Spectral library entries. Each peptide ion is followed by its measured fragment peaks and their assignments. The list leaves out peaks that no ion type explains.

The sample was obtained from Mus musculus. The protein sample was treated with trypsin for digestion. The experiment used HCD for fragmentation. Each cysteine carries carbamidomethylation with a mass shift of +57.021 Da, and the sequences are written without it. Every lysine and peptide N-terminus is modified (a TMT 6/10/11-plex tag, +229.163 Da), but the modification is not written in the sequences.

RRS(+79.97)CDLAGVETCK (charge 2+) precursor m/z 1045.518
230.171  598 whole tag;
376.277  57 y1;
386.271  45 b1;
536.309  43 y2;
542.373  94 b2;
637.357  126 y3;
766.397  46 y4;
803.904  34 y12-H3PO4++;
904.464  49 y6-H2O;
922.487  40 y6;
975.522  149 y7-H2O;
993.522  34 y7;
996.533  999 precursor-H3PO4++;
1106.613  166 y8;
1450.694  87 y11-H3PO4
Confidence in the match: firm